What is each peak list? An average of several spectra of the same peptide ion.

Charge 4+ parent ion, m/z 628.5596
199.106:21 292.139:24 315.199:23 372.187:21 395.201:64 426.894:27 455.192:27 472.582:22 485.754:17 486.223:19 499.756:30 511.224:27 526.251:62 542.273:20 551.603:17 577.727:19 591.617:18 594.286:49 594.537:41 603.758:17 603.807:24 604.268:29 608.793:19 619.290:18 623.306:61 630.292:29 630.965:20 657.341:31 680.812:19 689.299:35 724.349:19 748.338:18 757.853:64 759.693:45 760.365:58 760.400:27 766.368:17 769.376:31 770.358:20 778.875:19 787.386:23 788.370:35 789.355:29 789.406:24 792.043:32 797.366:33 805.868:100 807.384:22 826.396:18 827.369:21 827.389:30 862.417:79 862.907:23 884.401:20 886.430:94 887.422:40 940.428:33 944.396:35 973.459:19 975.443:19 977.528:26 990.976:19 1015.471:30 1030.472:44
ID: HPPGHYVLPHAVHEDTTLDGYR (prob. 99%)
Modifications: none
Formula: C113H163N33O33
Intensity explained: 47%
Bonds covered: 13 of 21
Stretches of unproven order: P3-H5, H10-A11, H13-E14, D15-T16, L18-D19, G20-R22
Peak assignments:
mz,ion
395.201,y3
623.306,y5
724.349,y6
940.428,y8
603.758,y10^2
805.868,y14^2
862.417,y15^2
759.693,y20^3
792.043,y21^3
594.286,y21^4
526.251,b5
689.299,b6
788.370,b7
499.756,b9^2
603.807,b11^2
630.292,b17^3
807.384,y7-H2O
748.338,y13-H2O^2
797.366,y14-NH3^2
770.358,b7-H2O
292.139,internal-PGH
455.192,internal-PGHY
542.273,internal-PHAVH
594.537,y21^4 iso1
862.907,y15^2 iso1

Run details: Biological source: Zea mays. Fragmentation = CID.